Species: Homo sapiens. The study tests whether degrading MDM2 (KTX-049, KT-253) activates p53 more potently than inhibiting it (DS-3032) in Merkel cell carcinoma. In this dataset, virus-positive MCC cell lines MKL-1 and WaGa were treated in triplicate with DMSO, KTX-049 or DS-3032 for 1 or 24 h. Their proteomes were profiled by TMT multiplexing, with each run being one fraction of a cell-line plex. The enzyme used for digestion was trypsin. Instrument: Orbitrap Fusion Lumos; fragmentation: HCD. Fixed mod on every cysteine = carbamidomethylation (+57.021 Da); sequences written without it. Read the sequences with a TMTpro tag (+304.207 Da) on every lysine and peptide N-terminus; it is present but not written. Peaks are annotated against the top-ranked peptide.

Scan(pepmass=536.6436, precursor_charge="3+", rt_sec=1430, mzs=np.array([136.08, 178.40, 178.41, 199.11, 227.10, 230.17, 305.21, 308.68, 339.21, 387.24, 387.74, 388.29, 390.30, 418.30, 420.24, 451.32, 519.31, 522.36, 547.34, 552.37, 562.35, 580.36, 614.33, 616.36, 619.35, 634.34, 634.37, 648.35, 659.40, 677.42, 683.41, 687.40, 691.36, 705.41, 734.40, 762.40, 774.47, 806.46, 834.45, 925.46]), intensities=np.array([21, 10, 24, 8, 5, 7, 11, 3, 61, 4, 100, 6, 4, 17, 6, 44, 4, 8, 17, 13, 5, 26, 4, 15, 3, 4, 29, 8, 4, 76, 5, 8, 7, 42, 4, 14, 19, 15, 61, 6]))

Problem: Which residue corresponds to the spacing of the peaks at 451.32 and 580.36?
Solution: The interval measures 129.04 and matches glutamate (E), residue mass 129.04.

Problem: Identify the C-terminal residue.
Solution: K, lysine.

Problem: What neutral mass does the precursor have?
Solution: First m/z − 1.00728, then × 3: 1606.909 Da.

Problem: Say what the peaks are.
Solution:
y1 +K	451.32
y2 +E	580.36
y3 +P	677.42
y3²⁺	339.21
y4 +P	774.47
y4²⁺	387.74
b1 +L	418.30
b2 +E	547.34
b3 +S	634.37
b4 +A	705.41
b5 +E	834.45
y2-H2O	562.35
y3-H2O	659.40
b3-H2O	616.36
b4-H2O	687.40
a1	390.30
a5	806.46
int. EP-CO	199.11
int. EP	227.10
cleaved tag	305.21

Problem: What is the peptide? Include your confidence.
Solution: LESAEPPEK
P(correct): 0.99

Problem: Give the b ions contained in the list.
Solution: b1, b2, b3, b4 and b5.

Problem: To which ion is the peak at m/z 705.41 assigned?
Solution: mz=705.41; ion=b4; description=the first 4 residues (LESA), charge 1+